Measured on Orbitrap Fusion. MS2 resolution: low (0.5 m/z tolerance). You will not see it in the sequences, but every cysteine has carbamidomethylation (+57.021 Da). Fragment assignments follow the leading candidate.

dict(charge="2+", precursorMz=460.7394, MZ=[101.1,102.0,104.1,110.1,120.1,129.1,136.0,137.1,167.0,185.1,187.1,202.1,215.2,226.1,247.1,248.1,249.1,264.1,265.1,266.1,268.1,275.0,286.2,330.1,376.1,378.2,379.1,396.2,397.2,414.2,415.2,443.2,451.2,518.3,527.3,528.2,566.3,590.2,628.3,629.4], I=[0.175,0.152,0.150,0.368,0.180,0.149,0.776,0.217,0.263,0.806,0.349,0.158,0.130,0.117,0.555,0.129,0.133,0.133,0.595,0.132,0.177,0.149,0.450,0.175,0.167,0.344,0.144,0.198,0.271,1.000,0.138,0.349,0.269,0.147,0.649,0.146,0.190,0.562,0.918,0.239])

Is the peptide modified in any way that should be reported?
Yes, it carries a heavy SILAC label on R7.

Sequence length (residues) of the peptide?
Number of residues: 7.

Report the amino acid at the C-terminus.
Residue: arginine (R).

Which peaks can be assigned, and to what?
{"Imm-Y": 136.0, "y1-H2O": 167.0, "y1": 185.1, "a2": 265.1, "y2-H2O": 268.1, "b2-H2O": 275.0, "y2": 286.2, "b3-H2O": 376.1, "y3-H2O or y6^2": 396.2, "y3-NH3": 397.2, "y3": 414.2, "y3 iso1": 415.2, "y4": 527.3, "y4 iso1": 528.2, "y5": 628.3, "y5 iso1": 629.4}

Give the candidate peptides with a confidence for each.
1. EYTLQTR(+10.01) [very high]

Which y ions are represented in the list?
y1, y2, y3, y4 and y5.

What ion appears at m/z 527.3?
The peak at m/z 527.3 is assigned to y4, which represents the last 4 residues (LQTR), charge 1+.

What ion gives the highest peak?
Ion: y3. m/z: 414.2. Corresponds to the last 3 residues (QTR), charge 1+.